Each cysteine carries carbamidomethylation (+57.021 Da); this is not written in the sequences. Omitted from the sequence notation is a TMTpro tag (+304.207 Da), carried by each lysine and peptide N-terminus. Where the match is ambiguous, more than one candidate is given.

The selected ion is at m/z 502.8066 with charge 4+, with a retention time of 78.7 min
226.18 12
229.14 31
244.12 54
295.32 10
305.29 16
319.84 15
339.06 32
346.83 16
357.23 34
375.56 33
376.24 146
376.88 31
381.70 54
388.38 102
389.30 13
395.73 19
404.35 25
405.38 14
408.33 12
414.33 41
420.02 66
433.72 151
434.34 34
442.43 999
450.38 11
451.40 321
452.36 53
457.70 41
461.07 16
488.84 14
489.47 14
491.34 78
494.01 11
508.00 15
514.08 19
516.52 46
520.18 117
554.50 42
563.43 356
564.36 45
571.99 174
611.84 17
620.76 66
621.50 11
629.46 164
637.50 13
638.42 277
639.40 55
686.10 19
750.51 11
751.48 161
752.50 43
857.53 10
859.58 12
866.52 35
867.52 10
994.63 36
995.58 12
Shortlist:
1. SVFLDQMKK (firm, 99%)
Modifications: only the fixed ones
Error: -1.8 ppm
Explained intensity: 73%
Bonds covered: 7 of 8
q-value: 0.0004
Residues the ladder does not order: S1-V2
Peak labels: {"376.24": "b4²⁺", "433.72": "b5²⁺", "442.43": "y2²⁺", "451.40": "y1", "452.36": "y1 13C", "491.34": "b2", "554.50": "b7-H2O²⁺", "563.43": "b7²⁺", "571.99": "y4²⁺", "629.46": "y5²⁺", "638.42": "b3", "639.40": "b3 13C", "751.48": "b4", "752.50": "b4 13C", "866.52": "b5", "867.52": "b5 13C", "994.63": "b6", "995.58": "b6 13C"}

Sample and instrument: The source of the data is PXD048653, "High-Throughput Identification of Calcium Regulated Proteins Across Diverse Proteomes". Sampled organism(s): Homo sapiens. The sample: strain: HEK293T; material: cell lysate, soluble fraction after heating; treatment: thermal gradient 42-62 °C (PISA); fraction: 3. Digest: trypsin. Precursors were fragmented using CID; instrument: Orbitrap Eclipse. Fragment tolerance: 0.5 m/z.